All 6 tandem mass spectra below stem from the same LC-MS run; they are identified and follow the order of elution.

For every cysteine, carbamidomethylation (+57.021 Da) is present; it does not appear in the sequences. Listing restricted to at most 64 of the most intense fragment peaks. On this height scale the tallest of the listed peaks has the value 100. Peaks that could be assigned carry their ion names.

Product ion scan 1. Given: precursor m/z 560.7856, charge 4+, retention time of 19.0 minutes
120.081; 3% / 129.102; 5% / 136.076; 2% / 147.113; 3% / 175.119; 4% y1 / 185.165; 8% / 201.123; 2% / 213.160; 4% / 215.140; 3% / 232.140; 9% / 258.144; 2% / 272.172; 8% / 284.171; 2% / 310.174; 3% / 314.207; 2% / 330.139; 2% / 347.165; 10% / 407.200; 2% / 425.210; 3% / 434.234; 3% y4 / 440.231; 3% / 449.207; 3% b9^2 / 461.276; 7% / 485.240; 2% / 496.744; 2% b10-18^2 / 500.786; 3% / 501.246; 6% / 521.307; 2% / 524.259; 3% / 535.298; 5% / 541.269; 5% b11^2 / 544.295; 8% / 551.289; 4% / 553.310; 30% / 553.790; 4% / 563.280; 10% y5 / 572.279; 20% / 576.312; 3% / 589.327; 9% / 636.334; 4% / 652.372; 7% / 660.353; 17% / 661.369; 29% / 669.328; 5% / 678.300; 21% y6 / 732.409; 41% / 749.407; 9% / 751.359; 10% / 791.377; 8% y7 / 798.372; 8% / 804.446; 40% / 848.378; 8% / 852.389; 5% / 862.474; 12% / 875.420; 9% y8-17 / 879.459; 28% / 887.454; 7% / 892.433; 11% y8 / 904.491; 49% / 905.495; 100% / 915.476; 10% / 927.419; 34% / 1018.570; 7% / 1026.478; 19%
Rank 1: HKEEGSAASLAPAVTLDESATR 90%
Theoretical neutral mass: 2239.1081 Da; Mass error: +2.3 ppm

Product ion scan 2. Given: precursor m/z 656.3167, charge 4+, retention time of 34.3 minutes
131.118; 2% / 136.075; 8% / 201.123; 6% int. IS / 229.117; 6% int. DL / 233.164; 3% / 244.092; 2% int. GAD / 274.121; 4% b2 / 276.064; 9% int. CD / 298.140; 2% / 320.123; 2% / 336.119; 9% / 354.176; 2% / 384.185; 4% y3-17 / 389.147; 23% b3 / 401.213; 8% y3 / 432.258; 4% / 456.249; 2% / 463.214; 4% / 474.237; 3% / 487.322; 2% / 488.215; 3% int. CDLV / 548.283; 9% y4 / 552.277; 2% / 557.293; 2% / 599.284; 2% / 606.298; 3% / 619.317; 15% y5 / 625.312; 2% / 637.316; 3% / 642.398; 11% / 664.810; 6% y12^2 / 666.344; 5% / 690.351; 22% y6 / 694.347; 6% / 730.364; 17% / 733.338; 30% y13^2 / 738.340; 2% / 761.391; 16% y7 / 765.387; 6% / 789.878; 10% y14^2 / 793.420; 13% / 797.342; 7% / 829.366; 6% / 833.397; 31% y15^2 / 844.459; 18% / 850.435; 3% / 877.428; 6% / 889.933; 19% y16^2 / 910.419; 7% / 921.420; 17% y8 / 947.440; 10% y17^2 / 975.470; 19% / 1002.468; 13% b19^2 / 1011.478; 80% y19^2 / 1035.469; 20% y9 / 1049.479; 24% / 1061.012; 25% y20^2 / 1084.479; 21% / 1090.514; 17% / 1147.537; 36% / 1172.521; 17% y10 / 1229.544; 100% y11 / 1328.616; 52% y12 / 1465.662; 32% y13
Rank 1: LCDLVGADISLHVGHNCAAAFPER 99%
Theoretical neutral mass: 2621.2479 Da; Mass error: -3.9 ppm

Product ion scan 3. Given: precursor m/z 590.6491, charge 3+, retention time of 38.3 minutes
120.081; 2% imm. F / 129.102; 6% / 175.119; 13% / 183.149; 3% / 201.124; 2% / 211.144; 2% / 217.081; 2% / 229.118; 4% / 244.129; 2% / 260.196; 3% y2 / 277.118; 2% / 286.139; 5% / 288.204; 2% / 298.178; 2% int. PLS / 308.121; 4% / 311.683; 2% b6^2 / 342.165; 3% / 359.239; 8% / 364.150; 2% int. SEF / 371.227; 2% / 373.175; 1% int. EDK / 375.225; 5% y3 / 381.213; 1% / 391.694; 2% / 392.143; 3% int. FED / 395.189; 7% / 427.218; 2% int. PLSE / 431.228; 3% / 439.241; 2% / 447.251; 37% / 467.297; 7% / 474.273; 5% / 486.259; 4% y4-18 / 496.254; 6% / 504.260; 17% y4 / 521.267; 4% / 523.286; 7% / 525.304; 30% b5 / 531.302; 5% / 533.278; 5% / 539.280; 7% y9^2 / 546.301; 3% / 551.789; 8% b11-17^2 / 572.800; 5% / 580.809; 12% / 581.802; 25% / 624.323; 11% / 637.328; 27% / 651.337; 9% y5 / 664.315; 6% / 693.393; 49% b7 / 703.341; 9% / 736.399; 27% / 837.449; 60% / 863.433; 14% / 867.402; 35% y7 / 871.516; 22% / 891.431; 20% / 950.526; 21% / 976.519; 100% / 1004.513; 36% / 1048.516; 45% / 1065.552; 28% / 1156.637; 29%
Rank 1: GLKPEPAPLSEFEDKL 99%
Theoretical neutral mass: 1768.9247 Da; Mass error: +0.4 ppm
Likely co-fragmented peptide: IDITVYDALR, charge 2, m/z 589.82; its peaks: y1 175.119, b2 229.118, y2 288.204, y3 359.239, y5 637.328, y6 736.399, y7 837.449, y8 950.526, y9 1065.552

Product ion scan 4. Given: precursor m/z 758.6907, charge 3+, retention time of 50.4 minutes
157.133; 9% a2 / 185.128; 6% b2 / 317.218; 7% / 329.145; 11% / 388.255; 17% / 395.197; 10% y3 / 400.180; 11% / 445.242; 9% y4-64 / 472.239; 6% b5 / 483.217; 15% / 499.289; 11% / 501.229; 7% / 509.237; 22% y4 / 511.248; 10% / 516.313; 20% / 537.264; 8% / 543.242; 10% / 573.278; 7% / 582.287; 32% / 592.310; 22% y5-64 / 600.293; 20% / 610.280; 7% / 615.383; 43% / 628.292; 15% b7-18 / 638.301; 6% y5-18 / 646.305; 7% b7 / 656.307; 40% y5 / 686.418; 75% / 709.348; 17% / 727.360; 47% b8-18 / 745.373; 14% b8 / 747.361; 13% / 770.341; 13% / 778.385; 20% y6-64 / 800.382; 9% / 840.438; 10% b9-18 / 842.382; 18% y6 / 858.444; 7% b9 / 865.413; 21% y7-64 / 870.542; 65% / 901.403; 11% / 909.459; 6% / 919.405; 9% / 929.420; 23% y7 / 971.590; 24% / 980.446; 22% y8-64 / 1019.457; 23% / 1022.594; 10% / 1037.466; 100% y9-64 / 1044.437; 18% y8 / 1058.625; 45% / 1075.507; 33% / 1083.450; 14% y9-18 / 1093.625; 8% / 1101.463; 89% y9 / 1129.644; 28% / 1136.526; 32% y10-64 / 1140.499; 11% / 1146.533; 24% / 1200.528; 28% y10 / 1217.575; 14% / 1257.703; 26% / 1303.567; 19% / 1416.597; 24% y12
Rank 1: ALTADSSVISEVGDSWFNTM[Oxidation]K 99%
Theoretical neutral mass: 2273.0522 Da; Mass error: -0.8 ppm

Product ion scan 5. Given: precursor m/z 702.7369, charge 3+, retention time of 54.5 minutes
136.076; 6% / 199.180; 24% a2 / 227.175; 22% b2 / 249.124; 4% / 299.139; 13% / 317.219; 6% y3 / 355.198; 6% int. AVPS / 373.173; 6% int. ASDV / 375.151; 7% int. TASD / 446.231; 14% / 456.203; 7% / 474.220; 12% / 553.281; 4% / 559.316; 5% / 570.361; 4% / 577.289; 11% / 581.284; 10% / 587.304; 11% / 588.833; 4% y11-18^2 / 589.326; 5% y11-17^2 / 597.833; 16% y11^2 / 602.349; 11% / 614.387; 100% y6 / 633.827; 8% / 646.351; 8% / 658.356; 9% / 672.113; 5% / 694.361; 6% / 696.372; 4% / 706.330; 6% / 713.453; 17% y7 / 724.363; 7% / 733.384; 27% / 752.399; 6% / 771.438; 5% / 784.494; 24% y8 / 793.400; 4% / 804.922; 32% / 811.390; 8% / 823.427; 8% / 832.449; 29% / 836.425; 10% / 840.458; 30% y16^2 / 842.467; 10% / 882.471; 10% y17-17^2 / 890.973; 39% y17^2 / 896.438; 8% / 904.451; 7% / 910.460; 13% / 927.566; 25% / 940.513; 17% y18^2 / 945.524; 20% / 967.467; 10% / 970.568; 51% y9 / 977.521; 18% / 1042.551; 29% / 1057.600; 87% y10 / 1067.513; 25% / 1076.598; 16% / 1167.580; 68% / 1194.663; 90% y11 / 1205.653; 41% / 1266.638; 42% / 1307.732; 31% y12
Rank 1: LLVTASDVIHSWAVPSLGIK 99%
Theoretical neutral mass: 2105.1885 Da; Mass error: +0.2 ppm

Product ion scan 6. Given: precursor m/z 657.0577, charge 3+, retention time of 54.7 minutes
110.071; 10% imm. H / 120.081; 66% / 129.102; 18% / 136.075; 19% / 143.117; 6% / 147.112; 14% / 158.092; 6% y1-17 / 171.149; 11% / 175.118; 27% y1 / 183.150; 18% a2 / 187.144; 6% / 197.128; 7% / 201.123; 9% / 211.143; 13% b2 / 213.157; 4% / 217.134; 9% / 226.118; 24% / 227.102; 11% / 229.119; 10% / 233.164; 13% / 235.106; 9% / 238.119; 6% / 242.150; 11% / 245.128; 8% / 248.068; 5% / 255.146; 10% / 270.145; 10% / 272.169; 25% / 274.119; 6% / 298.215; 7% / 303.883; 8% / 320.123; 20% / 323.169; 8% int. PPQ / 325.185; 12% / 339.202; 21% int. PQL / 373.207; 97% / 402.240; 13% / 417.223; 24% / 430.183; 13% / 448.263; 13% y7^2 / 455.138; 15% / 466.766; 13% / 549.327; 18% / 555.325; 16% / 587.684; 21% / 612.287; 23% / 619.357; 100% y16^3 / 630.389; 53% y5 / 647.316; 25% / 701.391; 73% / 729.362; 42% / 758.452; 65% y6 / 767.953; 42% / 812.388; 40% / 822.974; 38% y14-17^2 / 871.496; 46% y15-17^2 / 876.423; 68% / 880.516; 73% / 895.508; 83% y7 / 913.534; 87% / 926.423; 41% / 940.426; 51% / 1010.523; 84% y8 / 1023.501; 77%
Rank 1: LPPQLLALLDHQTLQLR 90%
Theoretical neutral mass: 1968.1520 Da; Mass error: -0.4 ppm

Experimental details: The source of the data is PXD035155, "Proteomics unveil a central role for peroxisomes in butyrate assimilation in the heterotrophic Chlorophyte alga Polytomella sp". Sampled organism(s): Polytomella sp. SAG 198.80. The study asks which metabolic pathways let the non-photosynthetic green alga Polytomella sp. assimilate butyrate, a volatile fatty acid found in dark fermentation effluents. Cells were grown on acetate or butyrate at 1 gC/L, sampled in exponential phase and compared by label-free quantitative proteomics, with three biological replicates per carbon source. Total cell proteins stacked in 12% SDS-PAGE, in-gel trypsin digestion; nanoLC-MS/MS on Ultimate 3000 RSLCnano with C18 column (80 min gradient) and Q Exactive HF; label-free MS1 quantification. Recorded for this sample: strain: SAG 198.80; material: cells; medium: HBP medium with butyrate (1 gC/L); time: exponential growth phase. For digestion, trypsin was used. Instrument = Q Exactive HF.